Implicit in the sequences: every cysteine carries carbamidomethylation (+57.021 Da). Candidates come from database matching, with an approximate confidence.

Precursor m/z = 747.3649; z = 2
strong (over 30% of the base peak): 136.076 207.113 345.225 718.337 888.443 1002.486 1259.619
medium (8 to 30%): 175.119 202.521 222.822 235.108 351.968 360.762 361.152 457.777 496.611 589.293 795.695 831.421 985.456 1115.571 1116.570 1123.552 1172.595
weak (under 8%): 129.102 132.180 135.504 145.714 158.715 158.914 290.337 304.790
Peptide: YASGINGIEEDGIR
Assignment confidence: 0.99
Molecular formula: C63H100N18O24
Intensity explained: 80%
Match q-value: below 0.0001
Taxon: Flavobacterium johnsoniae
Order not shown by the fragments: Y1-A2, E10-D11, G12-I13
Identified fragments:
| m/z | ion |
|---|---|
| 175.119 | y1 |
| 345.225 | y3 |
| 589.293 | y5 |
| 718.337 | y6 |
| 831.421 | y7 |
| 888.443 | y8 |
| 1002.486 | y9 |
| 1115.571 | y10 |
| 1172.595 | y11 |
| 1259.619 | y12 |
| 235.108 | b2 |
| 985.456 | y9-NH3 |
| 361.152 | b4-H2O |
| 207.113 | a2 |
| 136.076 | imm Y |
| 1116.570 | y10 isotope |

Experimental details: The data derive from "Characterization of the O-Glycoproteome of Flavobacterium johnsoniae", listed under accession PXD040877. Species of origin: Flavobacterium johnsoniae UW101. The sample: strain: UW101; extract: SDS-PAGE gel bands, trypsin digest. Proteins were cut into peptides with trypsin. Data were collected on Orbitrap Fusion Lumos.